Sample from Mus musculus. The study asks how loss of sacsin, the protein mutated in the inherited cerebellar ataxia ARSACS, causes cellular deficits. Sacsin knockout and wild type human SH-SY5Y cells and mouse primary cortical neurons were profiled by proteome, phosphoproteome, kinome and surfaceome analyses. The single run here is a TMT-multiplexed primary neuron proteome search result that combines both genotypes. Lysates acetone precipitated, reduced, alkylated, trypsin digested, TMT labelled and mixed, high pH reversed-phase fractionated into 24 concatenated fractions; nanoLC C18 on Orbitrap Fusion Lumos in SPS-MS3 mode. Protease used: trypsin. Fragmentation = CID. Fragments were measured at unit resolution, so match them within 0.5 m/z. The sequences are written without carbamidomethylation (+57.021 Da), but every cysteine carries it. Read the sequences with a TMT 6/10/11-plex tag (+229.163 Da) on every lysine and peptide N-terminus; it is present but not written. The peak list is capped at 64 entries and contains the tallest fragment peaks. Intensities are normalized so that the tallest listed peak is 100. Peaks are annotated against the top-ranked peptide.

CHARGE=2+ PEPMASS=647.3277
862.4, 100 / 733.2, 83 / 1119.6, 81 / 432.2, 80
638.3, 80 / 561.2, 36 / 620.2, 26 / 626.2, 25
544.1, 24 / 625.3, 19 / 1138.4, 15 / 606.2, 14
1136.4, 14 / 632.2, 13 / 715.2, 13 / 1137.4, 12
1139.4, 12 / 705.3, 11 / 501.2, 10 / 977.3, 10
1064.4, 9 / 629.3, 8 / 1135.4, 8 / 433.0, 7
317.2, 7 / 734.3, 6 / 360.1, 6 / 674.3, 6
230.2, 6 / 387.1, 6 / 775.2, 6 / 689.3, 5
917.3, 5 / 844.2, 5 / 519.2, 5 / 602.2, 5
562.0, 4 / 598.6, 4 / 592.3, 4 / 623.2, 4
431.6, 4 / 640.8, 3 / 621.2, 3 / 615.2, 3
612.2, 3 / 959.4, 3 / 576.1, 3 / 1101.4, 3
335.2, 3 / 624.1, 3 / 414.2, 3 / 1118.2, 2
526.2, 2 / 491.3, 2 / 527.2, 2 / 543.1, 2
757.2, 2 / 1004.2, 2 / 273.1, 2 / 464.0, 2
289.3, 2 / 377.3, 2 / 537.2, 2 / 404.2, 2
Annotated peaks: 561.2 -> y5 | 674.3 -> y6 | 775.2 -> y7 | 862.4 -> y8 | 977.3 -> y9 | 317.2 -> b1 | 432.2 -> b2 | 519.2 -> b3 | 620.2 -> b4 | 733.2 -> b5 | 917.3 -> b7 | 1119.6 -> b9 | 360.1 -> y3-NH3 | 543.1 -> y5-H2O | 544.1 -> y5-NH3 | 757.2 -> y7-H2O | 844.2 -> y8-H2O | 959.4 -> y9-H2O | 414.2 -> b2-H2O | 501.2 -> b3-H2O | 602.2 -> b4-H2O | 715.2 -> b5-H2O | 1101.4 -> b9-H2O | 404.2 -> a2 | 491.3 -> a3 | 592.3 -> a4 | 705.3 -> a5 | 638.3 -> precursor-H2O²⁺ | 433.0 -> b2 isotope | 562.0 -> y5 isotope | 621.2 -> b4 isotope | 734.3 -> b5 isotope
Sequence: SDSTIPSSDR
Confidence in the match: almost certain
Next best: none
Monoisotopic mass: 1292.6411 Da
Share of listed intensity explained: 75%
Cleavages seen: 7 of 9
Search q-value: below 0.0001
Order not shown by the fragments: P6-S7, S8-D9